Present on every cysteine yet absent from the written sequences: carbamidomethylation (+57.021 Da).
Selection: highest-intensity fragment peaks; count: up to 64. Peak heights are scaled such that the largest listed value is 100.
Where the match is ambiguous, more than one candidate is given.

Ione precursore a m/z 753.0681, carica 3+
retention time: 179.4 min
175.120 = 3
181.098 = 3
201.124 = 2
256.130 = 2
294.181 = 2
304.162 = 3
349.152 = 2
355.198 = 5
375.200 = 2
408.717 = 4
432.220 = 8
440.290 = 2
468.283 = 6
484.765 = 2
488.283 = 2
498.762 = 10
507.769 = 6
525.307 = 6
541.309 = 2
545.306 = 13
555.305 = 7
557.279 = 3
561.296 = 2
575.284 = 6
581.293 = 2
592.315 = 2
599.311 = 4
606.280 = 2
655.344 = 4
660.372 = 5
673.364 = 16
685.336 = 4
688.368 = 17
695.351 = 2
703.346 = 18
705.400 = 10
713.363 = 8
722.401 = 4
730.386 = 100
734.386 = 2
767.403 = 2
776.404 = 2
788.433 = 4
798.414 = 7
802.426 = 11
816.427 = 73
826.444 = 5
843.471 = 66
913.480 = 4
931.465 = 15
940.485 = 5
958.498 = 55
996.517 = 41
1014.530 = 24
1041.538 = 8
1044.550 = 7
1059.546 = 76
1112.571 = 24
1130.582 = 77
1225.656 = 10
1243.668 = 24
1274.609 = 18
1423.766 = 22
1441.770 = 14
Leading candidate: IPSAVGYQPTLATDLGQLQER
Certainty: 98%
Modified residues: none | Monoisotopic mass: 2256.1750 Da | Intensity explained: 83% | Bond coverage: 16 of 20 | From protein: ATP synthase subunit beta (BN1205_072870, A0A0F7UVN4) | Position in protein: 354-374 | Measured neutral mass: 2256.182 Da | Residues whose order the peaks leave open: I1-V5
Matched peaks: 730.386 (y6); 1130.582 (y10); 1059.546 (y9); 816.427 (b8); 843.471 (y7); 958.498 (y8); 996.517 (b10-H2O); 1014.530 (b10); 1243.668 (y11); 1112.571 (y10-H2O); 1423.766 (y13-H2O); 688.368 (b7); 673.364 (y5); 1441.770 (y13); 545.306 (y4); 1225.656 (y11-H2O); 1041.538 (y9-H2O); 713.363 (y6-NH3); 432.220 (y3); 798.414 (b8-H2O); 468.283 (b5); 575.284 (internal PSAVGY); 525.307 (b6); 660.372 (a7); 940.485 (y8-H2O); 826.444 (y7-NH3); 355.198 (internal PSAV); 788.433 (a8); 913.480 (b9); 304.162 (y2); 175.120 (y1); 557.279 (y10-NH3++); 349.152 (internal GYQ); 256.130 (internal PSA); 440.290 (a5)
Likely also present: EVDDLEQWIAER/2 at m/z 751.86, with 375.200 (y3); 488.283 (y4); 802.426 (y6); 931.465 (y7); 1044.550 (y8); 1274.609 (y10)

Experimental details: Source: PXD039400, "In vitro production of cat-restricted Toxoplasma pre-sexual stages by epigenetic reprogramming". Species in the dataset: Homo sapiens and Toxoplasma gondii RH. Proteolytic enzyme: trypsin. The spectra were recorded on Q Exactive HF.